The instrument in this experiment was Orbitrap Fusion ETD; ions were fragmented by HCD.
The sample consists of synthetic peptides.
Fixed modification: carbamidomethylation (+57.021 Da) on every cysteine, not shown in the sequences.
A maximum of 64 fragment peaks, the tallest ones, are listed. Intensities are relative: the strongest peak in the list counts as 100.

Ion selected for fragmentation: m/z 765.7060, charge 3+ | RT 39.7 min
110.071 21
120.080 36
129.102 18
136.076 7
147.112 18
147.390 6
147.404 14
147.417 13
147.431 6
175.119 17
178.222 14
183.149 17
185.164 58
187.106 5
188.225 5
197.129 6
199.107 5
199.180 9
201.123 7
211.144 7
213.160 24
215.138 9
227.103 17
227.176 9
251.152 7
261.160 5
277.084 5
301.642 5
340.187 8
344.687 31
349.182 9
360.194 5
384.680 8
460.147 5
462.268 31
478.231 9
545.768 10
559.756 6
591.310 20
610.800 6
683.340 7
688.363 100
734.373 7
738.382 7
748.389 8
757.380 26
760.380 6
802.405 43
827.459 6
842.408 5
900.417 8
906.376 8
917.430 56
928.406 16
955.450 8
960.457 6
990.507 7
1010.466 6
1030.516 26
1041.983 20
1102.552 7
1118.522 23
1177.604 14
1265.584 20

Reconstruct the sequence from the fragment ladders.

Precursor (3+) at m/z 765.7060: neutral mass 2294.096 Da.

y-ion series, C-terminus onward, starting at 19.018 (water plus a proton):
y1 175.119: +156.101 = R
y3 349.182: +174.063 = possibly S + S
y4 462.268: +113.086 = L/I
y5 591.310: +129.042 = E
y6 688.363: +97.053 = P
y7 802.405: +114.042 = N
y8 917.430: +115.025 = D
y9 1030.516: +113.086 = L/I
What remains between the final y ion and the whole peptide (MH+)? 1264.59 = a gap, not read here

The b series goes from the N-terminus, and its starting value is a proton (1.007):
b2 213.160: +212.153 = perhaps L/I + V (order unknown)
b3 360.194: +147.034 = M(+15.99)
b ion 955.450: +595.256 = a gap, not read here
b ion 1118.522: +163.072 = Y
b ion 1265.584: +147.062 = F

From these steps alone: <gap 212.153>M(ox)<gap 595.256>YFLDNPEL<gap 174.063>R. L stands for leucine or isoleucine, which have the same mass.

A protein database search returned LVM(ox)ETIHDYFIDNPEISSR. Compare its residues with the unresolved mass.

The gap of 212.153 is LV, calculated 212.152.
The gap of 595.256 is ETIHD, calculated 595.260.
The gap of 174.063 is SS, calculated 174.064.
Calculated mass 2294.089 Da; observed 2294.096 Da.

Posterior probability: 0.99
Peak annotations: imm H = 110.07, imm F = 120.08, imm Y = 136.08, y1+ = 175.12, a2+ = 185.16, int TI-H2O = 197.13, int PE-CO = 199.11, int IS = 201.12, b2+ = 213.16, int TI = 215.14, int PE = 227.10, int IH = 251.15, int FI = 261.16, int M(ox)E = 277.08, int PEI = 340.19, y6++ = 344.69, y3+ = 349.18, b3+ = 360.19, y4+ = 462.27, b8++ = 478.23, b9++ = 559.76, y5+ = 591.31, y6+ = 688.36, y7+ = 802.41, y8-NH3+ = 900.42, y8+ = 917.43, b8+ = 955.45, y9+ = 1030.52, y17++ = 1041.98, b9+ = 1118.52, b10+ = 1265.58